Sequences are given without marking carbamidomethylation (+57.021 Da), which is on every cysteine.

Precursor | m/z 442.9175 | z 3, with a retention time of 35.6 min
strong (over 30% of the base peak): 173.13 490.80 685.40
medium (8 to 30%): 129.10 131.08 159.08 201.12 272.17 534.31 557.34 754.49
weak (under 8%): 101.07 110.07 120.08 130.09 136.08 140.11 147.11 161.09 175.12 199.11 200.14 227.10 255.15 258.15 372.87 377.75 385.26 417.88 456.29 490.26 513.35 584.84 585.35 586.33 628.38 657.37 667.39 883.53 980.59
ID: SATSPEGK[Propionyl]KLPR (prob. 85%) / something unlisted (prob. 15%)
Molecular formula: C57H99N17O19; Calculated mass: 1325.7303 Da; Precursor mass error: +0.3 ppm; Share of listed intensity explained: 34%; Bond coverage: 9 of 11; Stretches of unproven order: S1-A2, G7-K8
Labelled peaks: a2 (131.08), b2 (159.08), y1 (175.12), y2-NH3 (255.15), y2 (272.17), y6²⁺ (377.75), y3 (385.26), y8²⁺ (490.80), y4 (513.35), y9²⁺ (534.31), y10²⁺ (584.84), y6 (754.49), y7 (883.53), y8 (980.59)

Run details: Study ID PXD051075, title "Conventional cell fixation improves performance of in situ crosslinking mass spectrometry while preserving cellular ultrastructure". Species listed for the study: Escherichia coli and Homo sapiens. Experimental condition: strain: A549; material: cells; treatment: no fixation; dose: 1 mM labeling reagent; time: 30 min labeling; medium: Ham's F-12K with 10% FBS. The digest was prepared with trypsin. Note that the data were acquired on Orbitrap Eclipse with HCD fragmentation.